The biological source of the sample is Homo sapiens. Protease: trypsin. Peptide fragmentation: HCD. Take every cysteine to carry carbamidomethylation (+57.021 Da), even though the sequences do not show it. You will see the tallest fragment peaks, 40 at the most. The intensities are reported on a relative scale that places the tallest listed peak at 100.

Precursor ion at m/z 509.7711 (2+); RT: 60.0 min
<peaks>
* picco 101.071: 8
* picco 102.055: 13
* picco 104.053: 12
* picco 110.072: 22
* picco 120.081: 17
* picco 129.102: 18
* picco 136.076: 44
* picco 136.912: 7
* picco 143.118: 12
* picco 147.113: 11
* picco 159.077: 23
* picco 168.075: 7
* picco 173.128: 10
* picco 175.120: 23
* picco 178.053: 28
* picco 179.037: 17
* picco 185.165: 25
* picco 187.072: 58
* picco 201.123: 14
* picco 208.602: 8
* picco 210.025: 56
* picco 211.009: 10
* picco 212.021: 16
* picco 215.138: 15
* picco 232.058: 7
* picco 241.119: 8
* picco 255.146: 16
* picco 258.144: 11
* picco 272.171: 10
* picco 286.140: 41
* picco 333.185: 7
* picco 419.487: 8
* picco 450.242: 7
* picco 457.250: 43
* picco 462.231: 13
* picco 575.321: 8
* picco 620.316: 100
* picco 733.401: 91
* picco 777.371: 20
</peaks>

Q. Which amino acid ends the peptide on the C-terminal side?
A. It is arginine (R).

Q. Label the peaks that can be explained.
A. imm(Q) at 101.071, imm(Y) at 136.076, a2 at 159.077, y1 at 175.120, b2 at 187.072, y2-17 at 255.146, a3 at 258.144, y2 at 272.171, b3 at 286.140, y4 at 457.250, y5 at 620.316, y6 at 733.401

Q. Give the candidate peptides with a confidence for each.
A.
#1 DAVIYGQPR [99%]

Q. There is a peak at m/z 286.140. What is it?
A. What appears at m/z 286.140 is b3, namely the first 3 residues (DAV), charge 1+.